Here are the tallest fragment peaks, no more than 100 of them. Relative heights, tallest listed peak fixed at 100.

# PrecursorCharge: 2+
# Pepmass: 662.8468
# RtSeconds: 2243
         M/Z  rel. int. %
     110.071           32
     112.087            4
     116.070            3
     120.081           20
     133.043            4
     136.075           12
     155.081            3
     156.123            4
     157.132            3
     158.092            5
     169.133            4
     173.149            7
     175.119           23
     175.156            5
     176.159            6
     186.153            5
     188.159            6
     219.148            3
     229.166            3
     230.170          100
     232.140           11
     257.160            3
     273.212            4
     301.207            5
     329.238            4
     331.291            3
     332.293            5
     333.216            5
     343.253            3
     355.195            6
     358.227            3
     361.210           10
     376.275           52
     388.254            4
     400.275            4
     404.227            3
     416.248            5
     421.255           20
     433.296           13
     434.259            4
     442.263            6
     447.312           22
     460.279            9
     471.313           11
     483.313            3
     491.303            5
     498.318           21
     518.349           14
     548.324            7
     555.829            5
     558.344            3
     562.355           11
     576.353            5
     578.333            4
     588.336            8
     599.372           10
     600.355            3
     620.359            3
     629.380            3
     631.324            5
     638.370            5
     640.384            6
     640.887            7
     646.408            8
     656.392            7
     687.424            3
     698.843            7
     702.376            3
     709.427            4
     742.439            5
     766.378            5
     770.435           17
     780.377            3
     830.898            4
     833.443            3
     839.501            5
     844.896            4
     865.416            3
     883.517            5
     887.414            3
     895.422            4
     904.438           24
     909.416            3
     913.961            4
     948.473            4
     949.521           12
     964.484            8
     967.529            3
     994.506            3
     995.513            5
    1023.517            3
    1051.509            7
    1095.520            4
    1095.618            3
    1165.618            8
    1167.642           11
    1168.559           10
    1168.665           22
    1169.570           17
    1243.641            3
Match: [TMT6plex]-MVQNSDFVR 0.99
Calculated mass: 1323.6808 Da
Mass error: -1.3 ppm
Intensity explained: 32%
Backbone bonds with an ion: 7 of 8
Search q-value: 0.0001
Protein match: Peptidyl-prolyl cis-trans isomerase FKBP10 (Fkbp10, Q61576)
Ions assigned: 112.087 (immonium R-NH3) | 120.081 (immonium F) | 158.092 (y1-NH3) | 175.119 (y1) | 230.170 (intact tag) | 257.160 (y2-NH3) | 333.216 (a1) | 361.210 (b1) | 404.227 (y3-NH3) | 421.255 (y3) | 442.263 (b2-H2O) | 460.279 (b2) | 588.336 (b3) | 702.376 (b4) | 865.416 (y7) | 887.414 (b6-NH3) | 904.438 (b6) | 964.484 (y8) | 1023.517 (a7) | 1051.509 (b7)
Likely co-fragmented peptide: [TMT6plex]-AVAQGNLSSADVQAAK[TMT6plex] (3+), giving 376.275 (y1) | 400.275 (b2) | 447.312 (y2) | 471.313 (b3) | 518.349 (y3) | 599.372 (b4) | 646.408 (y4) | 656.392 (b5) | 770.435 (b6) | 883.517 (b7) | 1243.641 (b11)

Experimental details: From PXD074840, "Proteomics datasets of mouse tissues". Organism(s): Mus musculus. Sample details: strain: C57BL/6N; sex: male and female mixed in TMT set. Digestion was done with trypsin. Fragmentation: HCD; instrument: Orbitrap Exploris 240.